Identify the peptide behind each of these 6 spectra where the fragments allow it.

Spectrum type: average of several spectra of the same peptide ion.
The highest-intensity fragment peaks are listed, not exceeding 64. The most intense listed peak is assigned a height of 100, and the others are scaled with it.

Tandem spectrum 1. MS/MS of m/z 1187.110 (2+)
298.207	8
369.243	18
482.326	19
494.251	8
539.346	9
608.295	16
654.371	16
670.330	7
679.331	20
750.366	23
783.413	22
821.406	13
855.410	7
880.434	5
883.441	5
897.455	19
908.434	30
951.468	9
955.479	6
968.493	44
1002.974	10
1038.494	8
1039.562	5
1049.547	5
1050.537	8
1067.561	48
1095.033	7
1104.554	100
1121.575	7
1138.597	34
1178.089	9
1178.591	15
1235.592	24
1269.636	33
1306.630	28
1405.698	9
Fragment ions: 494.251 -> y4, 608.295 -> y5 +N, 679.331 -> y6 +A, 750.366 -> y7 +A, 821.406 -> y8 +A, 908.434 -> y9 +S, 1104.554 -> y11 +PV, 1235.592 -> y12 +M, 1306.630 -> y13 +A, 1405.698 -> y14 +V, 1002.974 -> y20^2, 1038.494 -> y21^2 +A, 1095.033 -> y22^2 +L, 298.207 -> b3 +LAL, 369.243 -> b4 +A, 482.326 -> b5 +L, 539.346 -> b6 +G, 654.371 -> b7 +D, 783.413 -> b8 +E, 897.455 -> b9 +N, 968.493 -> b10 +A, 1067.561 -> b11 +V, 1138.597 -> b12 +A, 1269.636 -> b13 +M, 880.434 -> b9-NH3, 951.468 -> b10-NH3, 1049.547 -> b11-H2O, 1050.537 -> b11-NH3, 1121.575 -> b12-NH3, 1039.562 -> a11, 1178.089 -> precursor-H2O^2, 1178.591 -> precursor-NH3^2
Likeliest peptide: LALALGDENAVAMPVSAAANEAFK - 99%

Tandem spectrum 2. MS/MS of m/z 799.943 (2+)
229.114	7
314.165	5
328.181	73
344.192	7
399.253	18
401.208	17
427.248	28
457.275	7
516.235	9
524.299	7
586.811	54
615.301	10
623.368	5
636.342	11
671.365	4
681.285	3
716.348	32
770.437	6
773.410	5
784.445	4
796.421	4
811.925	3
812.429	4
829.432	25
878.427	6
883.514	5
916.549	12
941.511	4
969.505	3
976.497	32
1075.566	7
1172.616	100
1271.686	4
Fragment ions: 401.208 -> y3 +PER, 516.235 -> y4 +D, 615.301 -> y5 +V, 716.348 -> y6 +T, 829.432 -> y7 +I, 976.497 -> y8 +F, 1075.566 -> y9 +V, 1172.616 -> y10 +P, 586.811 -> y10^2, 1271.686 -> y11 +V, 636.342 -> y11^2, 229.114 -> b2 +LD, 328.181 -> b3 +V, 427.248 -> b4 +V, 524.299 -> b5 +P, 623.368 -> b6 +V, 770.437 -> b7 +F, 883.514 -> b8 +I, 399.253 -> a4, 314.165 -> int. DVV, 344.192 -> int. PVF, 457.275 -> int. PVFI
Likeliest peptide: LDVVPVFITVDPER - 99%

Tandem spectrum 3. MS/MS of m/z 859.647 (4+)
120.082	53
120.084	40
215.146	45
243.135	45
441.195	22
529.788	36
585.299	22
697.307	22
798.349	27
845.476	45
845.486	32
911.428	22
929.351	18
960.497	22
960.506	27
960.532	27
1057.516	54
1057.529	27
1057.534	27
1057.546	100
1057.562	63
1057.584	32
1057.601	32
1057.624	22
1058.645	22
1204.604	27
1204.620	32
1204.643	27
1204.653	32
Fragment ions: 845.476 -> y8, 960.497 -> y9 +D, 1057.546 -> y10 +P, 1204.620 -> y11 +F, 243.135 -> b2 +IE, 585.299 -> b5 +ENV, 697.307 -> b6-NH3, 120.082 -> imm(F)
Likeliest peptide: IEENVEENGEKDQSSNSNEVFPDGAQSELLK - 60%

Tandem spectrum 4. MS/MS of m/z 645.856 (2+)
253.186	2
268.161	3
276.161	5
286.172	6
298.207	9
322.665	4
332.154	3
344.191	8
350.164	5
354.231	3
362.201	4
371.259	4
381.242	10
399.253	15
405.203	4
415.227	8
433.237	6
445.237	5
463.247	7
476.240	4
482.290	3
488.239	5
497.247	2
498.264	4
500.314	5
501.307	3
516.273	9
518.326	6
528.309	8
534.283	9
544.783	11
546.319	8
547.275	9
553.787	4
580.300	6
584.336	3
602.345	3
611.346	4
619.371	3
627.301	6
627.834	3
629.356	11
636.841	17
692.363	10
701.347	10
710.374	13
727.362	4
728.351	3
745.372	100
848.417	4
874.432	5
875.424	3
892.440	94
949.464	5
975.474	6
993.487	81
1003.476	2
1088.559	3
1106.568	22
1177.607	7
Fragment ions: 276.161 -> y2 +TR, 405.203 -> y3 +E, 476.240 -> y4 +A, 547.275 -> y5 +A, 322.665 -> y6^2 +P, 745.372 -> y7 +T, 892.440 -> y8 +F, 993.487 -> y9 +T, 497.247 -> y9^2, 1106.568 -> y10 +L, 553.787 -> y10^2, 1177.607 -> y11 +A, 298.207 -> b3 +LAL, 399.253 -> b4 +T, 546.319 -> b5 +F, 627.301 -> y6-NH3, 727.362 -> y7-H2O, 728.351 -> y7-NH3, 874.432 -> y8-H2O, 875.424 -> y8-NH3, 975.474 -> y9-H2O, 488.239 -> y9-H2O^2, 1088.559 -> y10-H2O, 544.783 -> y10-H2O^2, 580.300 -> y11-H2O^2, 381.242 -> b4-H2O, 528.309 -> b5-H2O, 629.356 -> b6-H2O, 371.259 -> a4, 518.326 -> a5, 636.841 -> precursor-H2O^2, 268.161 -> int. ALT-H2O, 286.172 -> int. ALT, 332.154 -> int. TFT-H2O, 344.191 -> int. LTF-H2O, 350.164 -> int. TFT, 362.201 -> int. LTF, 433.237 -> int. ALTF, 463.247 -> int. LTFT
Likeliest peptide: LALTFTPAAETR - 99%

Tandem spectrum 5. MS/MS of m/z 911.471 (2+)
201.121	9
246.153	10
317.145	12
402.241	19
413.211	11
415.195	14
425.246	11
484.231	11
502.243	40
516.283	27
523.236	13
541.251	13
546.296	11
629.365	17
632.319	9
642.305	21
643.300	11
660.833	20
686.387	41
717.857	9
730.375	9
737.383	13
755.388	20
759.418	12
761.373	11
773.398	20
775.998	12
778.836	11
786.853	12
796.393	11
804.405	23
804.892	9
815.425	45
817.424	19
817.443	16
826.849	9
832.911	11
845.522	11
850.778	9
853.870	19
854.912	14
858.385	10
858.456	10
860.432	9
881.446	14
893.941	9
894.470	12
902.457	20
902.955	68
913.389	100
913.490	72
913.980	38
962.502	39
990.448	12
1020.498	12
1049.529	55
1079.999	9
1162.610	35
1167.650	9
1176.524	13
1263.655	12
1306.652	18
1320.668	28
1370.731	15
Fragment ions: 402.241 -> y3 +NIR, 516.283 -> y4 +N, 629.365 -> y5 +L, 686.387 -> y6 +G, 815.425 -> y7 +E, 962.502 -> y8 +F, 1049.529 -> y9 +S, 1162.610 -> y10 +L, 1263.655 -> y11 +T, 632.319 -> y11^2, 1320.668 -> y12 +G, 660.833 -> y12^2, 804.405 -> y15^2 +SEA, 854.912 -> y16^2 +T, 502.243 -> b5, 773.398 -> b8 +GTL, 860.432 -> b9 +S, 1306.652 -> b13, 413.211 -> b4-H2O, 484.231 -> b5-H2O, 541.251 -> b6-H2O, 642.305 -> b7-H2O, 755.388 -> b8-H2O, 902.457 -> precursor-H2O^2, 902.955 -> precursor-NH3^2, 201.121 -> int. LS, 643.300 -> b7-H2O M+1
Likeliest peptide: ITSEAGTLSFEGLNNIR - 99%

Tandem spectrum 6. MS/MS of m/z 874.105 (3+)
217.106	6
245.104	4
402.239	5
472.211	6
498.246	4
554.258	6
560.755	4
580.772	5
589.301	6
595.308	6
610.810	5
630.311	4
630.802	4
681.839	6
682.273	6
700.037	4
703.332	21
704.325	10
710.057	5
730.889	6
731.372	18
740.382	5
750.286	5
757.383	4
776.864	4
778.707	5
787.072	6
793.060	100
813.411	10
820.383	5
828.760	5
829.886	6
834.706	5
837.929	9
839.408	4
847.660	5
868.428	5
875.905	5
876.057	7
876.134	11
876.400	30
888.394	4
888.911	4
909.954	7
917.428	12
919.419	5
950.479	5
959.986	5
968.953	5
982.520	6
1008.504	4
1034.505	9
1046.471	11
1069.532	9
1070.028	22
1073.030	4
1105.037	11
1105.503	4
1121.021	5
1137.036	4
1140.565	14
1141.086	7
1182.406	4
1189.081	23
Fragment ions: 703.332 -> y7, 917.428 -> y9 +DV, 1046.471 -> y10 +E, 1069.532 -> y21^2, 1105.037 -> y22^2 +A, 1140.565 -> y23^2 +A, 1189.081 -> y24^2 +P, 793.060 -> y24^3, 554.258 -> b6, 982.520 -> b10, 681.839 -> b14^2, 731.372 -> b15^2 +V, 909.954 -> b18^2 +LED, 950.479 -> b19-H2O^2, 1008.504 -> b20-NH3^2, 868.428 -> precursor-NH3^3, 704.325 -> y7 M+1, 1141.086 -> y23^2 M+1
Likeliest peptide: GWPAAATTLLHN(deam)GAVLEDVDGGGIER - 99%

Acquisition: Taxon: Zea mays. Ions fragmented via CID.